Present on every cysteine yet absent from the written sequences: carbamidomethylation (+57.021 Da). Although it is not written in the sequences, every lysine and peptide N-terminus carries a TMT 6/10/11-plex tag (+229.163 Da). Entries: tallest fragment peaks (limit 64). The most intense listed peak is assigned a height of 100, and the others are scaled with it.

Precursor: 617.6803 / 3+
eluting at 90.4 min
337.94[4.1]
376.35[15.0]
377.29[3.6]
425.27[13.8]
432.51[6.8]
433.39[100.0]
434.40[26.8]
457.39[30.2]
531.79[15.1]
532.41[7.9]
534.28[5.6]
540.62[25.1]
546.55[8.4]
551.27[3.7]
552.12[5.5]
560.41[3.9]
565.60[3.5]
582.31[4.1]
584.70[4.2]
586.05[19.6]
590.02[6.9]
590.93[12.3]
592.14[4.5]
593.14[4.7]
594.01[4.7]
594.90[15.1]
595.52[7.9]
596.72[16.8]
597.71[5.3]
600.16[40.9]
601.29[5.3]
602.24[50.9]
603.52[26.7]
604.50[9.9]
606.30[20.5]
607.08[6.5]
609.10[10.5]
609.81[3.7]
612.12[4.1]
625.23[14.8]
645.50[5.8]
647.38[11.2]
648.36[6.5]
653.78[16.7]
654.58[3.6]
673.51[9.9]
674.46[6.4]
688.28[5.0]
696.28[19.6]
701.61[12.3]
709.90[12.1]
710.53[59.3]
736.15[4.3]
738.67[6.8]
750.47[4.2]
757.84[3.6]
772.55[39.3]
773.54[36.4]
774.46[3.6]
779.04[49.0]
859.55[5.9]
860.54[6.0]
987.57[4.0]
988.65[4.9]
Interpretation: CIVAVSQNM[Oxidation]GIGK
Match confidence: 99%
Modifications: oxidation on M9
Molecular formula: C73[13C]8H141N19[15N]2O23S2
Calculated mass: 1850.0160 Da
Precursor error: +1.7 ppm
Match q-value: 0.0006
Observed mass: 1850.019 Da
Termini: one end was not made by the enzyme
Ion assignments:
y1: 376.35
y1+i: 377.29
y2: 433.39
y2+i: 434.40
y8^2: 540.62
y3: 546.55
y9^2: 590.02
y4: 603.52
y4+i: 604.50
b9^2 or y10^2: 625.23
b10^2: 653.78
b4: 673.51
b11^2: 709.90
y5: 750.47
b5: 772.55
b6: 859.55
b7: 987.57

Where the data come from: The sample is from Homo sapiens. Sample details: run type: fraction series; strain: Jurkat; material: cells; health: T-cell acute lymphoblastic leukemia cell line; time: 4 hours; tmt channels: vehicle (DMSO) x3, ALV1 1 µM, ALV2 1 µM; fraction: 19. Enzyme used for proteolysis: trypsin. Which instrument and fragmentation? Orbitrap Fusion Lumos and CID. Fragment m/z values are accurate only to about 0.5.